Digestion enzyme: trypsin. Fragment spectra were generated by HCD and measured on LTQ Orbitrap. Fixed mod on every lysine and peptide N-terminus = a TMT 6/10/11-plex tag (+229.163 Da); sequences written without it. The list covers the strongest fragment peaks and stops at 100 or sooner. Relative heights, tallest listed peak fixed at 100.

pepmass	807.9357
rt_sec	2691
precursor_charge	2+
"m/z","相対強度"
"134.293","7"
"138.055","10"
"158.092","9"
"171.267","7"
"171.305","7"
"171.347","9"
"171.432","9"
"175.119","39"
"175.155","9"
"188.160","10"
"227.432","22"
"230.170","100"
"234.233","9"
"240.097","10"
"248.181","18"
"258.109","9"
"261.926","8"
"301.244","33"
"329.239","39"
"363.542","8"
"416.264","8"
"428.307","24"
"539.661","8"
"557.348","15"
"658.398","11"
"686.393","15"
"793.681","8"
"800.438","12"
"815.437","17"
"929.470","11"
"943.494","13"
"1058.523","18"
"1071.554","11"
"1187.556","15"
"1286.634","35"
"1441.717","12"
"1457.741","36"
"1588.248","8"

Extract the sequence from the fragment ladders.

With a charge of 2+, the precursor at m/z 807.9357 amounts to 1613.857 Da as a neutral molecule.

The y ions, taken from the C-terminus, build up from water plus a proton (19.018):
y1 175.119: +156.101 = R
y3 416.264: +241.145 = perhaps L/I + Q (order unknown)
y 800.438: +384.174 = an unassigned stretch
y 1058.523: +258.085 = a gap consistent with E + E
y 1187.556: +129.033 = E
y 1286.634: +99.078 = V
From the last y ion to the intact peptide (MH+): 328.23 = V with the terminal +229.16

b-ion ladder, read starting at the N-terminus, from a single proton (1.007):
b1 329.239: +328.232 = V with the terminal +229.16
b2 428.307: +99.068 = V
b3 557.348: +129.041 = E
b4 686.393: +129.045 = E
b5 815.437: +129.044 = E
b6 943.494: +128.057 = Q
b7 1071.554: +128.060 = Q

Across the two ladders, b 1071.554 to the complement of y 416.264: 128.05 = Q

From these steps alone: VVEEEQQQ(241.145 Da)R.

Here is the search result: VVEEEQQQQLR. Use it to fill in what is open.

The gap of 241.145 is QL, calculated 241.143.
The peptide's calculated mass is 1613.858 Da.

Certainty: almost certain, 99%
Fragment annotation: 230.170 tag ion, 329.239 b1, 175.119 y1, 1286.634 y10, 301.244 a1, 428.307 b2, 1058.523 y8, 815.437 b5, 686.393 b4, 1187.556 y9, 557.348 b3, 943.494 b6, 800.438 y6, 1071.554 b7, 658.398 a4, 240.097 internal EQ-H2O, 158.092 y1-NH3, 258.109 internal EQ, 416.264 y3